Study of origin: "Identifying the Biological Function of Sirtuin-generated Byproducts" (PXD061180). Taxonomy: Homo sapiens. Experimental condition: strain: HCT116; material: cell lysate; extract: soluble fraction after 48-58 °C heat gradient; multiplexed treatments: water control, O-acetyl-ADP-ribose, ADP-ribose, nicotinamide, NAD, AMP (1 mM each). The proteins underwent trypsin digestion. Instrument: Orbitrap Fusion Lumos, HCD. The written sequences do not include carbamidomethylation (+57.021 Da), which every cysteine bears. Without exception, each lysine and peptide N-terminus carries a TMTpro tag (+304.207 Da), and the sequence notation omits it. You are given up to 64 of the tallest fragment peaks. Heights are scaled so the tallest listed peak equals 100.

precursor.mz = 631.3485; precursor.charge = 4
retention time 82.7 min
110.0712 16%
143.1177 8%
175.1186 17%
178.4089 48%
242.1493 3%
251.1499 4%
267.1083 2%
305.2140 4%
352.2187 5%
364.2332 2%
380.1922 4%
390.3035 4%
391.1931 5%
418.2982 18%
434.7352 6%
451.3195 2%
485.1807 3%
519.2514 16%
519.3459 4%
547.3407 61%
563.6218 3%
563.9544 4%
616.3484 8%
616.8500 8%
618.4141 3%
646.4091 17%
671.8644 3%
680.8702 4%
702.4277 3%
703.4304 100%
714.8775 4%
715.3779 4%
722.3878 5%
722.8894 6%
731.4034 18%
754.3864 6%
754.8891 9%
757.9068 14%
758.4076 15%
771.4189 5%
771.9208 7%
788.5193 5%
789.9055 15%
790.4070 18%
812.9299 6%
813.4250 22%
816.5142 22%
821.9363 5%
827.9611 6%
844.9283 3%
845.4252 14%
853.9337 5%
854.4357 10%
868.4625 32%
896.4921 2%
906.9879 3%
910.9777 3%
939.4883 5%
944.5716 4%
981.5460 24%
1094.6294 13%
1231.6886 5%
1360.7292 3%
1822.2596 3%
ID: LEVGIQAM(ox)EHLIHVLQTDR (prob. 99%)
PTMs: oxidation on M8
Theoretical neutral mass: 2521.3647 Da
Cleavages seen: 16 of 18
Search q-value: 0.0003
Taxon: Homo sapiens
Marked peaks:
110.0712	imm. H
175.1186	y1
242.1493	int. IQ
251.1499	int. HL
267.1083	int. EH
305.2140	intact tag
364.2332	int. HLI
380.1922	int. EHL
390.3035	a1
391.1931	y3
418.2982	b1
434.7352	y7^2+
485.1807	int. AM(ox)EH
519.2514	y4
519.3459	a2
547.3407	b2
616.3484	y10^2+
616.8500	y10^2+ 13C
618.4141	a3
646.4091	b3
671.8644	y11-18^2+
680.8702	y11^2+
703.4304	b4
714.8775	b10^2+
715.3779	b10^2+ 13C
722.3878	y12-64^2+
722.8894	y12-64^2+ 13C
731.4034	y6
754.3864	y12^2+
754.8891	y12^2+ 13C
757.9068	y13-64^2+
758.4076	y13-64^2+ 13C
771.4189	b11^2+
771.9208	b11^2+ 13C
788.5193	a5
789.9055	y13^2+
790.4070	y13^2+ 13C
816.5142	b5
821.9363	y14-64^2+
827.9611	b12^2+
844.9283	y14-18^2+
845.4252	y14-17^2+
853.9337	y14^2+
854.4357	y14^2+ 13C
868.4625	y7
896.4921	b13^2+
944.5716	b6
981.5460	y8
1094.6294	y9
1231.6886	y10
1360.7292	y11